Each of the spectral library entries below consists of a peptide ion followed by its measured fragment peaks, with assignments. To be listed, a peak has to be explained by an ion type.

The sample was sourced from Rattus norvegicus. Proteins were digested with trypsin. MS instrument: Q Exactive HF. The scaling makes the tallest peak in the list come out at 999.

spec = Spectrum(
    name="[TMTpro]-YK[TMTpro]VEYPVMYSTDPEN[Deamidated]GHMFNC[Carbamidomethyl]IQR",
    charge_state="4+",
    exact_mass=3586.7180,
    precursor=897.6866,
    peakList=[(1503.647,999,"y12"),(1291.755,718,"b5"),(1487.877,697,"b7"),(1618.917,454,"b8"),(968.444,419,"y7"),(1128.692,411,"b4"),(837.404,371,"y6"),(1162.525,339,"y9"),(2085.086,316,"b12"),(110.071,212,"imm H"),(1277.552,186,"y10"),(1105.504,160,"y8"),(136.076,152,"imm Y"),(1388.808,136,"b6"),(690.336,131,"y5"),(1781.981,126,"b9"),(1263.761,116,"a5"),(1485.633,98,"y12-H2O"),(1459.882,95,"a7"),(999.649,91,"b3"),(1806.754,79,"y15"),(175.119,78,"y1"),(1406.594,77,"y11"),(900.580,73,"b2"),(1618.674,70,"y13"),(2592.295,66,"a17"),(1869.013,62,"b10"),(536.210,52,"int. PEN[Deamidated]GH"),(197.128,52,"int. PV"),(342.130,51,"int. DPE"),(1719.721,50,"y14"),(1969.814,50,"y16"),(576.293,47,"y4"),(169.134,46,"int. PV-CO"),(2296.979,46,"y19"),(1590.924,45,"a8"),(1851.001,42,"b10-H2O"),(2100.863,41,"y17"),(2620.288,40,"b17"),(2067.071,39,"b12-H2O"),(1753.984,39,"a9"),(303.178,39,"y2")]
)
Confidence in the match: 99%

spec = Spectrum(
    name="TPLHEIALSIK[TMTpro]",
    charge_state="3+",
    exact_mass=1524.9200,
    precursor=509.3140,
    peakList=[(451.320,999,"y1"),(762.415,327,"b7"),(651.436,246,"y3"),(578.293,232,"b5"),(564.404,221,"y2"),(691.377,199,"b6"),(173.128,194,"int. LS-CO"),(110.071,159,"imm H"),(663.382,142,"a6"),(661.367,116,"int. PLHEIA"),(944.520,89,"b9-H2O"),(305.214,79,"tag ion"),(449.251,76,"b4"),(744.404,74,"b7-H2O"),(477.245,70,"int. PLHE"),(380.193,54,"int. LHE"),(875.498,53,"b8"),(181.097,53,"b2-H2O"),(267.109,48,"int. HE"),(590.329,44,"int. PLHEI"),(451.231,43,"int. HEIA"),(560.283,42,"b5-H2O"),(673.367,40,"b6-H2O"),(201.123,38,"int. LS"),(962.531,36,"b9"),(199.108,35,"b2"),(734.421,33,"a7"),(171.113,33,"a2"),(348.203,28,"int. PLH"),(550.298,27,"a5"),(421.256,26,"a4"),(633.426,21,"y3-H2O"),(362.182,20,"int. LHE-H2O"),(183.113,19,"int. LS-H2O"),(294.181,19,"b3-H2O")]
)
Confidence in the match: 99%

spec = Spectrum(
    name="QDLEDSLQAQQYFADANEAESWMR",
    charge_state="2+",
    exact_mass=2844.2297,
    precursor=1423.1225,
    peakList=[(1093.474,999,"y9"),(1426.606,689,"y12"),(1279.538,624,"y11"),(1589.670,561,"y13"),(1208.498,448,"y10"),(579.271,382,"y4"),(779.351,365,"y6"),(1916.823,308,"y16"),(1717.728,301,"y14"),(1022.437,263,"y8"),(671.251,218,"b6-NH3"),(1845.787,210,"y15"),(175.119,199,"y1"),(244.093,186,"b2"),(708.314,183,"y5"),(1700.704,177,"y14-NH3"),(908.393,166,"y7"),(340.150,166,"b3-NH3"),(357.177,156,"b3"),(469.192,154,"b4-NH3"),(1828.765,141,"y15-NH3"),(783.348,132,"b7-H2O"),(983.433,132,"b9-NH3"),(583.236,117,"b5-H2O"),(584.218,116,"b5-NH3"),(2044.883,114,"y17"),(670.268,109,"b6-H2O"),(492.239,107,"y3"),(601.248,99,"b5"),(911.410,99,"b8-H2O"),(688.279,94,"b6"),(358.161,93,"int. DLE"),(801.363,93,"b7"),(306.160,93,"y2"),(486.220,91,"b4"),(468.209,82,"b4-H2O"),(243.134,77,"int. LE")]
)
Confidence in the match: 99%